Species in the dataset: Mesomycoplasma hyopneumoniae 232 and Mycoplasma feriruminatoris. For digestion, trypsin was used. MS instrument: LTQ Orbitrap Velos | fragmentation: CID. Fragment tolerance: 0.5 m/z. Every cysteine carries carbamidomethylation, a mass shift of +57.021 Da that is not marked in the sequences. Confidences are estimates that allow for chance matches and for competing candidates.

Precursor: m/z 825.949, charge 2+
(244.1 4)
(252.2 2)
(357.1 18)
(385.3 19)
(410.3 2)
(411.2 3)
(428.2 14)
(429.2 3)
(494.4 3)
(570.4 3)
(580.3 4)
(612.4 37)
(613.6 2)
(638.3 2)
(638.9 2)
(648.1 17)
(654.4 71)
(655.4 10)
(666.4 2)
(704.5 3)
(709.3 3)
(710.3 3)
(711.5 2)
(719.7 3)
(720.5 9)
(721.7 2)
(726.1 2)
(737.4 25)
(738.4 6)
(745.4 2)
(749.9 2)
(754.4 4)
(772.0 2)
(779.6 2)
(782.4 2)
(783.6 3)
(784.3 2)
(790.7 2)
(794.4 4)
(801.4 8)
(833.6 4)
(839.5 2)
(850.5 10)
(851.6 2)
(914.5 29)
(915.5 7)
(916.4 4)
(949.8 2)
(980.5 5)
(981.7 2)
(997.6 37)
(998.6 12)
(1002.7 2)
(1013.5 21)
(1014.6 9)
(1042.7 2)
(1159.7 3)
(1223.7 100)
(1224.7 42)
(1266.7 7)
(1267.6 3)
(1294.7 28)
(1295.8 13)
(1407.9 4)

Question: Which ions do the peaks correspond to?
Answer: 244.1 b2; 357.1 b3; 385.3 y3; 410.3 b4-H2O; 411.2 b4-NH3; 428.2 b4; 429.2 b4 M+1; 612.4 y11++; 638.3 b6; 648.1 y12++; 654.4 y6; 655.4 y6 M+1; 704.5 y13++; 720.5 b7-NH3; 737.4 b7; 738.4 b7 M+1; 801.4 y7; 833.6 b8-NH3; 850.5 b8; 851.6 b8 M+1; 914.5 y8; 915.5 y8 M+1; 980.5 b9-NH3; 981.7 b9-NH3 M+1; 997.6 b9; 998.6 b9 M+1; 1013.5 y9; 1014.6 y9 M+1; 1223.7 y11; 1224.7 y11 M+1; 1266.7 b12; 1267.6 b12 M+1; 1294.7 y12; 1295.8 y12 M+1; 1407.9 y13

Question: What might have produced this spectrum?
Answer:
- NEIAPIVLM(ox)PGDPLR (prob. 0.99)